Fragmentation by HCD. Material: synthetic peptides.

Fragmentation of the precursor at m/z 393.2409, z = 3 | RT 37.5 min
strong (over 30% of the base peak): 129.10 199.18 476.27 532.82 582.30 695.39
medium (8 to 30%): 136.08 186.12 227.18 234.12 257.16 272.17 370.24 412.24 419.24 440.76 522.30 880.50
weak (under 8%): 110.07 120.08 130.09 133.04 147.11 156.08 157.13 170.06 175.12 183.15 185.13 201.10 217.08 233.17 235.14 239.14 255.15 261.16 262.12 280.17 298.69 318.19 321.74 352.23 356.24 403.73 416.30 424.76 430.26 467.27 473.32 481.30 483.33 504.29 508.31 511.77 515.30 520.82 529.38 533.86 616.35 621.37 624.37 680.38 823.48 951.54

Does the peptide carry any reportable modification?
No modifications to list.

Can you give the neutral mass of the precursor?
Result 1176.701 Da; calc: (m/z − 1.00728) × 3.

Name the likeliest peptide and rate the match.
ILAGKLYFPR (near certain)

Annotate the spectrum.
y1 175.12
y2 272.17
y3 419.24
y4 582.30
y5 695.39
y6 823.48
y6(2+) 412.24
y7 880.50
y7(2+) 440.76
y8 951.54
y8(2+) 476.27
y9(2+) 532.82
b2 227.18
b5 483.33
y2-NH3 255.15
y6-NH3(2+) 403.73
b5-H2O(2+) 233.17
a2 199.18
internal-LA-CO 157.13
internal-LA 185.13
internal-GK 186.12
internal-AGK 257.16
internal-LAGK 370.24
immonium F 120.08
immonium Y 136.08

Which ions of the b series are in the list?
b2 and b5.

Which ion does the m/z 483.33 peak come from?
The peak at m/z 483.33 is b5: the first 5 residues (ILAGK), charge 1+.

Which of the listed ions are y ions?
y1, y2, y3, y4, y5, y6, y7, y8 and y9.

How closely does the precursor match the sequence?
The deviation from the calculated m/z of 393.2412 is -0.9 ppm.